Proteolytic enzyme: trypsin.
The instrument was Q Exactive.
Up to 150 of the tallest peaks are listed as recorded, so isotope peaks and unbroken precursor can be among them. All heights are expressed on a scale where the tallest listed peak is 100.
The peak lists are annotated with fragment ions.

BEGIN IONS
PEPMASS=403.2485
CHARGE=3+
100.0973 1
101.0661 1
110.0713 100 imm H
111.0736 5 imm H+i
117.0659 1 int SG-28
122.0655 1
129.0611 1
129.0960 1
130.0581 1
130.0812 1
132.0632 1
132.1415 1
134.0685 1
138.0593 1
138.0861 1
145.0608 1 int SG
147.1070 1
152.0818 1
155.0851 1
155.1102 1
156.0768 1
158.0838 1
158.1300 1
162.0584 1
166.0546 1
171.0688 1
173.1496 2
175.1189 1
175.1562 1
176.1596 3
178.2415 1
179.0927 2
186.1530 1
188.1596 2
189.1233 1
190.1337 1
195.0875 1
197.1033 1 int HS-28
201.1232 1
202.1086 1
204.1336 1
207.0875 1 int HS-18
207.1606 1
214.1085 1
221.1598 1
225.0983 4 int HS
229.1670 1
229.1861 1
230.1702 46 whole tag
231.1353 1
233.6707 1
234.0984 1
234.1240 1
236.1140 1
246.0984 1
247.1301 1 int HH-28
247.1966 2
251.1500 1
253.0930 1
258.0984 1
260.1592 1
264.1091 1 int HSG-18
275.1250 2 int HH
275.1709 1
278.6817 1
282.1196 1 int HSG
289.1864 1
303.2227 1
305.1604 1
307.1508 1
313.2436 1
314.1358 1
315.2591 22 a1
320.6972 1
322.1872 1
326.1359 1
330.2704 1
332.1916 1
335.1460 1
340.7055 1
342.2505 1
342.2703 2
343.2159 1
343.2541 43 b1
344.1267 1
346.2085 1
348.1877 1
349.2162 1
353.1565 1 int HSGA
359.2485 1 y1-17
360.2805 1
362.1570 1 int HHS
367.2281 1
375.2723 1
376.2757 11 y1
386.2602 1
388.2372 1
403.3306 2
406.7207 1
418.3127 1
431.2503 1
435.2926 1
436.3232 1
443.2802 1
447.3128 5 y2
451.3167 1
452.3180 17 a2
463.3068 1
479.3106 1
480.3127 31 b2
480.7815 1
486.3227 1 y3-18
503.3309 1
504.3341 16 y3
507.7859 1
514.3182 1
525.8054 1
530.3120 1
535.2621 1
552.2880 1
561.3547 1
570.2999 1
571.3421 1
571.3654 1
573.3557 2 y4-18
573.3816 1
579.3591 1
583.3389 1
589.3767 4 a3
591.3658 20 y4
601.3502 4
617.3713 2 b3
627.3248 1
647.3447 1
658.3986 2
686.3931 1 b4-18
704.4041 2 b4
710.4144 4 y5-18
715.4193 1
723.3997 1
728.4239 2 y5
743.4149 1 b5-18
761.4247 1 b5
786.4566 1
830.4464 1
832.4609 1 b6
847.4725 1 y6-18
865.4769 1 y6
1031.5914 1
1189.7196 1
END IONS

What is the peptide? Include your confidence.
(+229.16)-IHHSGAK(+229.16)
Certainty: confident

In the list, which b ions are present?
b1, b2, b3, b4, b5 and b6.